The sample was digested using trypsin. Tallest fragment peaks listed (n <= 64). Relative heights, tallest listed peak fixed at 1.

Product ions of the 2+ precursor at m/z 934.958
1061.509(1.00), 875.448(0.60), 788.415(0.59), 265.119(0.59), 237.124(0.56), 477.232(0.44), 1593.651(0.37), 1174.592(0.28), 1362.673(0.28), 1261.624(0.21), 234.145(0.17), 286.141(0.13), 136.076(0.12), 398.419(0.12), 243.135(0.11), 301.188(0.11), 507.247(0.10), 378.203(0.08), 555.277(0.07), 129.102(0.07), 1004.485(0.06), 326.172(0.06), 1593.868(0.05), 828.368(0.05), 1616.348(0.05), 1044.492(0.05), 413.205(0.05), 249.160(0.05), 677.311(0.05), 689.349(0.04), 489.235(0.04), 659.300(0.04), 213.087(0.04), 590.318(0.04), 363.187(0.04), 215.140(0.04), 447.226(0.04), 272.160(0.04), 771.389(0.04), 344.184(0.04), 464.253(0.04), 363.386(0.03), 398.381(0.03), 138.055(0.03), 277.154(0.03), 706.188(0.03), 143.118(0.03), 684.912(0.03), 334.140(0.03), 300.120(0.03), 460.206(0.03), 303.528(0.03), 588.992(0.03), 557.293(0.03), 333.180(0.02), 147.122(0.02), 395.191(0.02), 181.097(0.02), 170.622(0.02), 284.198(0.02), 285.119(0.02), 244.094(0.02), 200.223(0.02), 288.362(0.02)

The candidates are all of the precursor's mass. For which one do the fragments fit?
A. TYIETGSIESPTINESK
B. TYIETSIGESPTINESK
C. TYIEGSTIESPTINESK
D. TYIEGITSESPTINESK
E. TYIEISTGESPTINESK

Answer: B
How many b and y ions does each candidate match? 12 for A, 14 for B, 11 for C, 11 for D and 12 for E.

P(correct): 0.99
Matched peaks:
* 234.145 = y2 +SK
* 363.187 = y3 +E
* 477.232 = y4 +N
* 590.318 = y5 +I
* 788.415 = y7 +PT
* 875.448 = y8 +S
* 1004.485 = y9 +E
* 1061.509 = y10 +G
* 1174.592 = y11 +I
* 1261.624 = y12 +S
* 1362.673 = y13 +T
* 265.119 = b2 +TY
* 378.203 = b3 +I
* 507.247 = b4 +E
* 129.102 = y1-H2O
* 460.206 = y4-NH3
* 771.389 = y7-NH3
* 1044.492 = y10-NH3
* 489.235 = b4-H2O
* 677.311 = b6-H2O
* 237.124 = a2
* 215.140 = int. TI
* 243.135 = int. IE
* 244.094 = int. NE
* 249.160 = int. YI-CO
* 277.154 = int. YI
* 286.141 = int. SPT
* 326.172 = int. IET-H2O
* 344.184 = int. IET
* 555.277 = int. PTINE
* 136.076 = imm(Y)